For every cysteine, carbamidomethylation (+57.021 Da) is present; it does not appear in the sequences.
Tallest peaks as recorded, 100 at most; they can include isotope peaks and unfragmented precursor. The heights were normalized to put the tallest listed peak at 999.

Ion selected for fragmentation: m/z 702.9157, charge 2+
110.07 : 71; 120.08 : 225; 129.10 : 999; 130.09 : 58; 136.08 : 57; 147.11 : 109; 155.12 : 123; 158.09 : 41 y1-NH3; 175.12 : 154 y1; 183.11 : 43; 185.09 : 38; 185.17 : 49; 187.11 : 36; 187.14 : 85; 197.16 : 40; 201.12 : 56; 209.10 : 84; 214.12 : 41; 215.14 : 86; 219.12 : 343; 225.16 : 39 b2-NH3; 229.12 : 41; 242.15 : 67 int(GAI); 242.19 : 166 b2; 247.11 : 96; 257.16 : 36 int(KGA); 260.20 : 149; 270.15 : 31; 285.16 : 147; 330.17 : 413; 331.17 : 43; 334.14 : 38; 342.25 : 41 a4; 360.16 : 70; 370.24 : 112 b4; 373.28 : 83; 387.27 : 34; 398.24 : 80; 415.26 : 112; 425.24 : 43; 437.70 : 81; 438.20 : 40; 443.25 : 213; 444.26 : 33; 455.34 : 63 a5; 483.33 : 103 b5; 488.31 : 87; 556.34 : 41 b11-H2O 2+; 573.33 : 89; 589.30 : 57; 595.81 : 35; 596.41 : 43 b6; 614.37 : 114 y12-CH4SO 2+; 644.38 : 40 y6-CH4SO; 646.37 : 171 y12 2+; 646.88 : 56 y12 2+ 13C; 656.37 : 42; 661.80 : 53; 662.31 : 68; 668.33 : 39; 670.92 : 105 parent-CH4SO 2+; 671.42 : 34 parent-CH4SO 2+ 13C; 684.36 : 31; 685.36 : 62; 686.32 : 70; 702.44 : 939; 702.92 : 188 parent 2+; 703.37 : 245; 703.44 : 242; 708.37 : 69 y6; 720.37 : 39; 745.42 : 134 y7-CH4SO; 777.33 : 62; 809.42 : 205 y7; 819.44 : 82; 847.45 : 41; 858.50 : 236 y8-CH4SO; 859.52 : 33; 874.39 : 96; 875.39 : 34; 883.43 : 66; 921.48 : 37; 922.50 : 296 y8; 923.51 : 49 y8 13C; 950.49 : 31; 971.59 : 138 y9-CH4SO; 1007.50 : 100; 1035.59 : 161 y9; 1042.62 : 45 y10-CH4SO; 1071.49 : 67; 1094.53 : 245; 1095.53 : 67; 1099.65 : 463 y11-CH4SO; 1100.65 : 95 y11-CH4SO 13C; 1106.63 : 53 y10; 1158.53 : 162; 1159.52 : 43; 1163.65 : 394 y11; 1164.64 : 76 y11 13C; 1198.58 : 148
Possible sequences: {"LKGAILTTM[Oxidation]LATR": "99%"}
Modified residues: oxidation on M9
Elemental formula: C61H113N17O18S
Precursor error: -0.1 ppm
Intensity explained: 34%
Cleavages seen: 8 of 12
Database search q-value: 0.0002
Further peaks fit a co-eluting peptide: M[Oxidation]VSGMYM[Oxidation]GELVR (2+), giving b2 247.11, b3 334.14, y3 387.27, y5 573.33, y6 720.37, y7 883.43, y10 1158.53

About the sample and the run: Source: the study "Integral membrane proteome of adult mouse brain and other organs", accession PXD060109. Sample from Mus musculus. Recorded for this sample: genotype: wild type; material: forebrain; extract: integral membrane fraction (carbonate-extracted); time: adult. Digestion was done with trypsin.